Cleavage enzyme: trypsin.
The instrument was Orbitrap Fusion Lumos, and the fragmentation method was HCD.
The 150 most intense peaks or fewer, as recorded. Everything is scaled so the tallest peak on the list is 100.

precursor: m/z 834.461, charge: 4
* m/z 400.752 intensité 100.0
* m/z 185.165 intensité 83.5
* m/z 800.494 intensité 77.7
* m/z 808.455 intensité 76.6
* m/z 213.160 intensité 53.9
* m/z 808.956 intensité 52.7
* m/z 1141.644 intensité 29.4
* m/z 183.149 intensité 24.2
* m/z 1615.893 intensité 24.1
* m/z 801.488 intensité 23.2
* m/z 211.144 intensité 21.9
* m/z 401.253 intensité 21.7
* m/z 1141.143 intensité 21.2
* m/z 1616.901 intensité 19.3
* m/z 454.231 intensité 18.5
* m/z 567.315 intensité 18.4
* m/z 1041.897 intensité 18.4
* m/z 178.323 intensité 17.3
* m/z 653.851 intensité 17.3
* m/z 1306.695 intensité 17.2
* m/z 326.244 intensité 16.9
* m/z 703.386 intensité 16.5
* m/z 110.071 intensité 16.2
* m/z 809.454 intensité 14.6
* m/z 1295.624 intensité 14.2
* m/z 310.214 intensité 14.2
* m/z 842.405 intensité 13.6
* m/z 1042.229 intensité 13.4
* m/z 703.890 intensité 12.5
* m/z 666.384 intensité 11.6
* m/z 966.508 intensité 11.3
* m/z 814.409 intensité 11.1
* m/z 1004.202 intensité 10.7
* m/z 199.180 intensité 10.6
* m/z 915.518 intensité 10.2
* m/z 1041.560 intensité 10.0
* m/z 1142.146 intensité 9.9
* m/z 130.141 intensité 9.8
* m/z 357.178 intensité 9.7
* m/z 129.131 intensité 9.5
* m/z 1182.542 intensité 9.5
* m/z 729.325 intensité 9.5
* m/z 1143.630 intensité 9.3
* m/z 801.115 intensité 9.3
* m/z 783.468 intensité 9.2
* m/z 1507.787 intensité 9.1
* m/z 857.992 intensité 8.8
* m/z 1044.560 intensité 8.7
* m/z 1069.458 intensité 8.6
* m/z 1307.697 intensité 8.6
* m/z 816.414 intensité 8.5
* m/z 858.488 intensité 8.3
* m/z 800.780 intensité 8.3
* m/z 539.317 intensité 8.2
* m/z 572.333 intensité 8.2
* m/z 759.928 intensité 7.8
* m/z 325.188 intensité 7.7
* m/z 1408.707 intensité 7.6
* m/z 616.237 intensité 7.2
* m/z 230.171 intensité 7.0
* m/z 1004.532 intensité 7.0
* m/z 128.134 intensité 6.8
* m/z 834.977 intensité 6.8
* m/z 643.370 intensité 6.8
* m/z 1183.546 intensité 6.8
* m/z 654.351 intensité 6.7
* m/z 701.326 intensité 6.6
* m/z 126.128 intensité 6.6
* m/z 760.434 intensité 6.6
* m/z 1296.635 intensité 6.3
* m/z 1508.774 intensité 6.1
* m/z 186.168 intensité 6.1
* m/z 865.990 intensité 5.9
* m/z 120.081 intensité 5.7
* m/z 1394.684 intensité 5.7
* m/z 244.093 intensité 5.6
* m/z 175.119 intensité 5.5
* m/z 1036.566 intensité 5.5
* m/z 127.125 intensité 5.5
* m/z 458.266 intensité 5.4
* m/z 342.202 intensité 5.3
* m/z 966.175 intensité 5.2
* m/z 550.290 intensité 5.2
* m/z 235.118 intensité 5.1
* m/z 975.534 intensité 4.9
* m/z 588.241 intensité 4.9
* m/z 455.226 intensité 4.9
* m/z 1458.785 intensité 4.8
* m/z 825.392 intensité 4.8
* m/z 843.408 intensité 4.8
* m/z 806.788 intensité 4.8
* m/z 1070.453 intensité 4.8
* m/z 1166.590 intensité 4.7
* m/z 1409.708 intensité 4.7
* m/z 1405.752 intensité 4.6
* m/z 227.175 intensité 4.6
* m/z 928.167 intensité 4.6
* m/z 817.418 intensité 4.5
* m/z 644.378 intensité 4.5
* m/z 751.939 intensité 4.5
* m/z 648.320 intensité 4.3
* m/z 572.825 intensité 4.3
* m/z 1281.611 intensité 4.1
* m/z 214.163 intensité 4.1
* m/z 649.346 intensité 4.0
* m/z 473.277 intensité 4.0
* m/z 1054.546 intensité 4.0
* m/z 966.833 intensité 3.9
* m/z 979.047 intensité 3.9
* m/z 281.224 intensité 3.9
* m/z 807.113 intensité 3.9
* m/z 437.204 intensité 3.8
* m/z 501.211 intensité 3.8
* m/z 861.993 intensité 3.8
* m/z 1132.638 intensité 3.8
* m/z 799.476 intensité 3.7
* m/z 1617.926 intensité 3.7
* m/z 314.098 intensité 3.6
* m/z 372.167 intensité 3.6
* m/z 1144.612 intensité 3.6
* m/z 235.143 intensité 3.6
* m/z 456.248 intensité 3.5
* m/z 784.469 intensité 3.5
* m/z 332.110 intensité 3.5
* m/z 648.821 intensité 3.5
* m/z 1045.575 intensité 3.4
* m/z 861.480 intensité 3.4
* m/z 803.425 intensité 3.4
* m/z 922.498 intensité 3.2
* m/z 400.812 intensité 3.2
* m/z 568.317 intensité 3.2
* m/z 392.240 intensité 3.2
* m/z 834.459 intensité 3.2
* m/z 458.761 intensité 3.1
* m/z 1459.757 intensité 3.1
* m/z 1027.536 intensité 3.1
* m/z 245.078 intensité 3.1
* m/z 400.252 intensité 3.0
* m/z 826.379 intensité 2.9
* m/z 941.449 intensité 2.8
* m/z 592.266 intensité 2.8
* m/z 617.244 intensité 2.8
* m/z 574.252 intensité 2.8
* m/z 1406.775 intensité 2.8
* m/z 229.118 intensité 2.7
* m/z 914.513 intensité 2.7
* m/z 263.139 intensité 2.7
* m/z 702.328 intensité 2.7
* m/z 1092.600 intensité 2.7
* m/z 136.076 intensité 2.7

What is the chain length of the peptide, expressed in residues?
Peptide length = 27 residues.

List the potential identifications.
IVLLDESFHPLNELVPLVYVEDPK[TMT6plex]GNR (confidence 99%)

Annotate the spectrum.
y5²⁺	400.752
a2	185.165
y5	800.494
y12²⁺	808.455
b2	213.160
y12²⁺ isotope	808.956
y18²⁺ isotope	1141.644
internal PL-CO	183.149
y12	1615.893
internal PL	211.144
y5²⁺ isotope	401.253
y18²⁺	1141.143
y12 isotope	1616.901
internal PLNE	454.231
internal PLNEL	567.315
y25³⁺ isotope	1041.897
y9²⁺	653.851
y9	1306.695
b3	326.244
y10²⁺	703.386
immonium H	110.071
y12²⁺ 2nd isotope	809.454
internal LVP	310.214
y25³⁺ 2nd isotope	1042.229
y10²⁺ isotope	703.890
internal PLNELV	666.384
y23³⁺ isotope	966.508
internal LL-CO	199.180
y6	915.518
y25³⁺	1041.560
y18²⁺ 2nd isotope	1142.146
tag reporter	130.141
internal LNE	357.178
tag reporter	129.131
y8	1143.630
y5-NH3	783.468
b13	1507.787
y13²⁺	857.992
y7	1044.560
y9 isotope	1307.697
y13²⁺ isotope	858.488
y13³⁺	572.333
y11²⁺	759.928
internal PLN	325.188
intact tag	230.171
tag reporter	128.134
y9²⁺ isotope	654.351
tag reporter	126.128
y11²⁺ isotope	760.434
a2 isotope	186.168
immonium F	120.081
internal NE	244.093
y1	175.119
tag reporter	127.125
y6²⁺	458.266
internal LLD	342.202
y23³⁺	966.175
internal HP	235.118
y19³⁺	806.788
y10	1405.752
internal LL	227.175
b2 isotope	214.163
internal PLVY	473.277
b9	1054.546
y15²⁺	979.047
internal ESFH	501.211
y18-NH3²⁺	1132.638
internal DES-H2O	314.098
internal SFH	372.167
internal VY-CO	235.143
internal NELV	456.248
y5-NH3 isotope	784.469
internal DES	332.110
internal PLNEL isotope	568.317
y5-NH3²⁺	392.240
precursor⁴⁺	834.459
y7-NH3	1027.536
internal DE	245.078
internal LD	229.118
internal VY	263.139
y17²⁺	1092.600
immonium Y	136.076

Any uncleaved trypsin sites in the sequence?
1 in total, after K24.